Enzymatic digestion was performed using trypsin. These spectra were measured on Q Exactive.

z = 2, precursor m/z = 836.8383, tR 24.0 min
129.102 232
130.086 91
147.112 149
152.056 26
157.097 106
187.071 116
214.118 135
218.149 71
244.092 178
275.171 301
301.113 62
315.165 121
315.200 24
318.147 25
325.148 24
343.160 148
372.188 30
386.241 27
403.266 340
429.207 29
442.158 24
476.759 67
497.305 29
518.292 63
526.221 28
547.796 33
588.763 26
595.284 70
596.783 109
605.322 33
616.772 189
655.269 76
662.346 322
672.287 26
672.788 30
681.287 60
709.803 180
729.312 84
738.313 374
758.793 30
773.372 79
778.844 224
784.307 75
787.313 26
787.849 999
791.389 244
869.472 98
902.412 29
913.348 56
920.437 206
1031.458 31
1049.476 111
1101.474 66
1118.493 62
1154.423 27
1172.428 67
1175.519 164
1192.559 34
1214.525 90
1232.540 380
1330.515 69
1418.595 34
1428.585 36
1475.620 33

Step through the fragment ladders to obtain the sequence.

Precursor m/z 836.8383, charge 2+, neutral mass 1671.662 Da.

With water plus a proton (19.018) as the starting point, the y ladder from the C-terminus reads:
y1 147.112: +128.094 = K
y2 218.149: +71.037 = A
y3 275.171: +57.022 = G
y4 403.266: +128.095 = K
y5 518.292: +115.026 = D
y6 605.322: +87.030 = S
y7 662.346: +57.024 = G
y8 791.389: +129.043 = E
y9 920.437: +129.048 = E
y10 1049.476: +129.039 = E
y? 1330.515: +281.039 = residues left unassigned
Delta (MH+ - last y): 342.15 = residues left unassigned

Here is the b series, read from the N-terminus and starting from a proton (1.007):
b? 157.097: +156.090 = a gap consistent with R, or G + V
b? 214.118: +57.021 = G
b? 343.160: +129.042 = E

These steps get as far as [156.090 Da]GE[281.039 Da]EEEGSDKGAK, leaving the gaps open.

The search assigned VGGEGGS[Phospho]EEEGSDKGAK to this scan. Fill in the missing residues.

VG weighs 156.090, for the gap of 156.090.
GGS[Phospho] weighs 281.041, for the gap of 281.039.
Peptide mass: 1671.663 Da (calculated).

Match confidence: confident
Annotated peaks:
a2 129.102
y1-NH3 130.086
y1 147.112
b2 157.097
internal GE 187.071
b3 214.118
y2 218.149
internal GGE 244.092
y3 275.171
internal GGEG 301.113
a4 315.165
b4-H2O 325.148
b4 343.160
internal DKGA 372.188
y4-NH3 386.241
y4 403.266
y5 518.292
b7-H3PO4 526.221
y6 605.322
y13-H3PO4++ 616.772
b8-H3PO4 655.269
y7 662.346
y14-H3PO4++ 681.287
y15-H3PO4++ 709.803
y16-H3PO4++ 738.313
y15++ 758.793
y8-H2O 773.372
b9-H3PO4 784.307
parent-H3PO4++ 787.849
y8 791.389
y9-H2O 902.412
b10-H3PO4 913.348
y9 920.437
y10-H2O 1031.458
y10 1049.476
y11-H3PO4 1118.493
b13-H3PO4 1172.428
y12-H3PO4 1175.519
y13-H3PO4 1232.540
y13 1330.515
y15-H3PO4 1418.595
b16-H3PO4 1428.585
y16-H3PO4 1475.620